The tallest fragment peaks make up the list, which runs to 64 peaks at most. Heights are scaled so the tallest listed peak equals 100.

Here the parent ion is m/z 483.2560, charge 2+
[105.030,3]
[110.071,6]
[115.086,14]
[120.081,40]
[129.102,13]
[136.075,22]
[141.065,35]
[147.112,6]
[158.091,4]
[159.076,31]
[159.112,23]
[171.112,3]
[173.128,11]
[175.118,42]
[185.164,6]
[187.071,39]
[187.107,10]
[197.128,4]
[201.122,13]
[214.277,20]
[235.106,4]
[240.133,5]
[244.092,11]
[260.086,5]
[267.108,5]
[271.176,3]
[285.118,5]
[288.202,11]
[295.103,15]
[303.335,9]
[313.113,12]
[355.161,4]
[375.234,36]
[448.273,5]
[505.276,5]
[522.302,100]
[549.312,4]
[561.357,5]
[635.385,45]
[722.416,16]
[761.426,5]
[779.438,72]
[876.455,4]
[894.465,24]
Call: ADGSLFSIR 0.99
Mods: none
Elemental formula: C42H68N12O14
Calculated mass: 964.4978 Da
Error: -0.4 ppm
Intensity explained: 71%
Backbone bonds with an ion: 8 of 8
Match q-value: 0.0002
Precursor neutral mass: 964.497 Da
Annotated peaks:
120.081,immonium F
158.091,y1-NH3
159.076,a2
173.128,SL-CO internal
175.118,y1
187.071,b2
201.122,SL internal
235.106,FS internal
244.092,b3
260.086,DGS internal
271.176,y2-NH3
288.202,y2
313.113,b4-H2O
375.234,y3
505.276,y4-NH3
522.302,y4
635.385,y5
722.416,y6
761.426,y7-H2O
779.438,y7
876.455,y8-H2O
894.465,y8

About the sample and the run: Peptides were produced with trypsin as the protease. These spectra were measured on Q Exactive HF.